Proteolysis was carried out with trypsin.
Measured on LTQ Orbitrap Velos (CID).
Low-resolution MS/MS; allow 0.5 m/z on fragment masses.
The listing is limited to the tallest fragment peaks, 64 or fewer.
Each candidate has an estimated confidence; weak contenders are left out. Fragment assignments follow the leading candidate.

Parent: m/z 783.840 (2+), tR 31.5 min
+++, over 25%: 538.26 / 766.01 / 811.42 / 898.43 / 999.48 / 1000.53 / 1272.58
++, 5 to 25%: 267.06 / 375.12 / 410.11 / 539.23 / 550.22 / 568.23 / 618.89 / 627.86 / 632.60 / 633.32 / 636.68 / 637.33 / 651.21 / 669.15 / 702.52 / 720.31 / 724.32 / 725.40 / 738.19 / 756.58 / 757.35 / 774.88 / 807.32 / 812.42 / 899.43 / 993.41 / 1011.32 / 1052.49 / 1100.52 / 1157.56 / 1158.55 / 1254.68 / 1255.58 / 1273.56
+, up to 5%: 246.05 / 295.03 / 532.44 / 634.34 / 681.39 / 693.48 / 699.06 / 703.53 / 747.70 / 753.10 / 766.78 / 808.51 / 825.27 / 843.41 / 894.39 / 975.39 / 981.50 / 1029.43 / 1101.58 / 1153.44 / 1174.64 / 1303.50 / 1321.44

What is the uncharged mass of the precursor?
Evaluating 2 × (m/z − 1.00728) gives 1565.665 Da.

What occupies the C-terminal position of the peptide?
R, arginine.

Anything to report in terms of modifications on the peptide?
No, there is none to report.

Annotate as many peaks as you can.
246.05 y2, 375.12 y3, 538.26 y4, 637.33 y5, 724.32 y6, 811.42 y7, 898.43 y8, 999.48 y9, 1100.52 y10, 1157.56 y11, 1272.58 y12, 702.52 y13²⁺, 295.03 b2, 410.11 b3, 568.23 b5, 669.15 b6, 843.41 b8, 1029.43 b10, 1321.44 b12, 981.50 y9-H2O, 627.86 y12-H2O²⁺, 550.22 b5-H2O, 651.21 b6-H2O, 738.19 b7-H2O, 825.27 b8-H2O, 1011.32 b10-H2O, 1303.50 b12-H2O, 267.06 a2, 774.88 p-H2O²⁺, 539.23 y4 iso1, 725.40 y6 iso1, 812.42 y7 iso1, 899.43 y8 iso1, 1000.53 y9 iso1, 1101.58 y10 iso1, 1158.55 y11 iso1, 1273.56 y12 iso1

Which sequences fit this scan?
  YMDGTTSSSVYEAR - 0.99

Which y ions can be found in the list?
y2, y3, y4, y5, y6, y7, y8, y9, y10, y11, y12 and y13.

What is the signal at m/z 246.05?
The peak at m/z 246.05 is y2: the last 2 residues (AR), charge 1+.

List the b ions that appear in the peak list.
b2, b3, b5, b6, b8, b10 and b12.